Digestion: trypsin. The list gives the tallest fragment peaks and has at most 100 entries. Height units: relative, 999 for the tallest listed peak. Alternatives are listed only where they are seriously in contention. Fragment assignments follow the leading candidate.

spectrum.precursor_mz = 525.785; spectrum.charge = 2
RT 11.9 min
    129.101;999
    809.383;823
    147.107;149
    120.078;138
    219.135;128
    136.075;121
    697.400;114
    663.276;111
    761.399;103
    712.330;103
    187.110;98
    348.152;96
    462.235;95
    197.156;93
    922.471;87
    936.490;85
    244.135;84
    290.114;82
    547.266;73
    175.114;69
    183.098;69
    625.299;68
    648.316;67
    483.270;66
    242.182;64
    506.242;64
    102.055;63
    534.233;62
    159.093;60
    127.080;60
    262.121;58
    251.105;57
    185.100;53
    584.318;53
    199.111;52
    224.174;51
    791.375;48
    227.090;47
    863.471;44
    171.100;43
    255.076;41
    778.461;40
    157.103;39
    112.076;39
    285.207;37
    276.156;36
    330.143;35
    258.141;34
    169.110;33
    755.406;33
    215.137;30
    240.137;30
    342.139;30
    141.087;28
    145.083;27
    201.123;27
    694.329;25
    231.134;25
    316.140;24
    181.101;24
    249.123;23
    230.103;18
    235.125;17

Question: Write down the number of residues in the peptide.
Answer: It has 8 residues.

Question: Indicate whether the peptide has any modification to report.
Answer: No modifications to list.

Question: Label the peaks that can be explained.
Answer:
* 276.156 = y2
* 462.235 = y3
* 625.299 = y4
* 712.330 = y5
* 809.383 = y6
* 922.471 = y7
* 129.101 = y1-H2O
* 348.152 = y5-NH3^2
* 791.375 = y6-H2O
* 224.174 = b2-H2O
* 534.233 = internal PSYW
* 663.276 = internal PSYWE
* 102.055 = imm(E)
* 136.075 = imm(Y)
* 159.093 = imm(W)

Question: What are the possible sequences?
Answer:
* KLPSYWEK [99%]

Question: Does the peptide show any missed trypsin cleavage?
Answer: The chain stayed uncut after K1, which makes 1.

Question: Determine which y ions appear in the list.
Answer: y2, y3, y4, y5, y6 and y7.

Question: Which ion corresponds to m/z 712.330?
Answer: The ion at m/z 712.330 is y5, corresponding to the last 5 residues (SYWEK), charge 1+.